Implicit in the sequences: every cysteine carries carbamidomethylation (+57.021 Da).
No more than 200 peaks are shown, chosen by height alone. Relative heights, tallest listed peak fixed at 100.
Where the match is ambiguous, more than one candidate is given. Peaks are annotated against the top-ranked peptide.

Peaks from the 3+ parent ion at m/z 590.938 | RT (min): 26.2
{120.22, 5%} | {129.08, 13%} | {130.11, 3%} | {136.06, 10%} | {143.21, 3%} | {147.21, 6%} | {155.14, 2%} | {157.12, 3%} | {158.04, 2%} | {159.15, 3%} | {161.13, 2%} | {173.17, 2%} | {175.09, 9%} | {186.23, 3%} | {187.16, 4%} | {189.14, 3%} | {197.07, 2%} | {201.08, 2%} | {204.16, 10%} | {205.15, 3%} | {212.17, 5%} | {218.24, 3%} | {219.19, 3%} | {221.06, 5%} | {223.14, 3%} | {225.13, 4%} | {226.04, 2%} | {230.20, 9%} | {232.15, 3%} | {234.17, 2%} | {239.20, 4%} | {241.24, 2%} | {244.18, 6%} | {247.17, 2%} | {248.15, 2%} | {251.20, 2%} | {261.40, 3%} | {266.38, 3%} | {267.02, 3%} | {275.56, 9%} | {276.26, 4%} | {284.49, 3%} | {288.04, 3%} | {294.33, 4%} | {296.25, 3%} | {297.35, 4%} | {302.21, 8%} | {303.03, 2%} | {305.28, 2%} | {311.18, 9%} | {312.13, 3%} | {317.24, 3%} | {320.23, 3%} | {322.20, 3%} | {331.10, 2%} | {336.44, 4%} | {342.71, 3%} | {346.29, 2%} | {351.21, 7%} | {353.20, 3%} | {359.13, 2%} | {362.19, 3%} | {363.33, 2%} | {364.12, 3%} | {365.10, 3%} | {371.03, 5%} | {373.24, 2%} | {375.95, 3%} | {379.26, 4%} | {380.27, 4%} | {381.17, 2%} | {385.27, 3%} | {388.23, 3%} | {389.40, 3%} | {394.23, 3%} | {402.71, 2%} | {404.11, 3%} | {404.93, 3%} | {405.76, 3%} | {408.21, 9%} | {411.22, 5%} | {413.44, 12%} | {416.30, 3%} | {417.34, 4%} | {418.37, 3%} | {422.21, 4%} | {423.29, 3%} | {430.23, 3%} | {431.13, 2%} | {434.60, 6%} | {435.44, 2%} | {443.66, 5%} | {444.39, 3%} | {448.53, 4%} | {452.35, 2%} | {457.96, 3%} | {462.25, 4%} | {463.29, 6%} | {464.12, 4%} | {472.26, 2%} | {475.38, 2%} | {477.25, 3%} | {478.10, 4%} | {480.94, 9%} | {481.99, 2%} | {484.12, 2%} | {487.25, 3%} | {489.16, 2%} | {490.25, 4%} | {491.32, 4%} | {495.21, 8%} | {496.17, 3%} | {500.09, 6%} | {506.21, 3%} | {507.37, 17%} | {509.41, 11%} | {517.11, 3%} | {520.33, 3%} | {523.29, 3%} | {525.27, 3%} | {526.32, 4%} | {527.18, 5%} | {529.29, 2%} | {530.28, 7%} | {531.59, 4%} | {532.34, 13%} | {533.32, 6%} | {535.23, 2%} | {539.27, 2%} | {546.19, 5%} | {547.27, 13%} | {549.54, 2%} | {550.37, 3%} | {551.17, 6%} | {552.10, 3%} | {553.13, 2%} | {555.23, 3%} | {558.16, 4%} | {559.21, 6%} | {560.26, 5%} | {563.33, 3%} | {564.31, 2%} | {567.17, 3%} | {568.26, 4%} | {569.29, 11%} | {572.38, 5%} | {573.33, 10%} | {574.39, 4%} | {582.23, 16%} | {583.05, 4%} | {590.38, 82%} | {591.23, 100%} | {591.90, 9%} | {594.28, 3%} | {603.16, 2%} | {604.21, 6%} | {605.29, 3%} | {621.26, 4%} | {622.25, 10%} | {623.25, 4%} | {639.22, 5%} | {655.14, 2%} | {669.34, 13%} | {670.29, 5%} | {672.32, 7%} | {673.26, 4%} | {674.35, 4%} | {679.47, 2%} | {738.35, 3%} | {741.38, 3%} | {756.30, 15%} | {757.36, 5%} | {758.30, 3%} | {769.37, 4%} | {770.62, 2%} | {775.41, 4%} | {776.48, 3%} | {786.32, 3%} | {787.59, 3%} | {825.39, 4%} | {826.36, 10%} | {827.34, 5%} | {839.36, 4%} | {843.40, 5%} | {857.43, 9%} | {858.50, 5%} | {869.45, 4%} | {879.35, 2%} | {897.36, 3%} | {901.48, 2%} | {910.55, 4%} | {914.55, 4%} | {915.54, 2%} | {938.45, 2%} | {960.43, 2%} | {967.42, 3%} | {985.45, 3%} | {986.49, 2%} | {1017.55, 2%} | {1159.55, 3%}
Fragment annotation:
m/z 147.21: y1 +K
m/z 204.16: y2 +G
m/z 351.21: y3 +F
m/z 408.21: y4 +G
m/z 495.21: y5 +S
m/z 582.23: y6 +S
m/z 669.34: y7 +S
m/z 756.30: y8 +S
m/z 857.43: y9 +T
m/z 985.45: y11 +GA
m/z 568.26: b5
m/z 786.32: b7 +AF
m/z 843.40: b8 +G
m/z 621.26: b6-H2O
m/z 622.25: b6-NH3
m/z 825.39: b8-H2O
m/z 826.36: b8-NH3
m/z 129.08: y1-H2O or b2++
m/z 496.17: y5 M+1
m/z 583.05: y6 M+1
m/z 623.25: b6-NH3 M+1
m/z 670.29: y7 M+1
m/z 757.36: y8 M+1
m/z 827.34: b8-NH3 M+1
m/z 858.50: y9 M+1
m/z 986.49: y11 M+1
Leading candidate: QQSHSAFGATSSSSGFGK
Probability: 99%
Molecular formula: C74H111N23O28 | Theoretical neutral mass: 1769.7969 Da | Matched intensity: 17% | Species: Homo sapiens | Measured neutral mass: 1769.792 Da | Peptide ends: one end was not made by the enzyme

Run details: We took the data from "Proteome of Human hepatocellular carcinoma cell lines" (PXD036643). Species of origin: Homo sapiens. The sample: run type: fraction series; strain: HCCLM3; material: cultured cells; health: hepatocellular carcinoma; medium: DMEM with 10% fetal bovine serum; extract: whole-cell lysate tryptic peptides, high-pH reversed-phase fractionated; fraction: 5. Digest: trypsin. Mass spectrometer Q Exactive HF, fragmentation HCD. Fragment masses are of low resolution, good to about 0.5 m/z.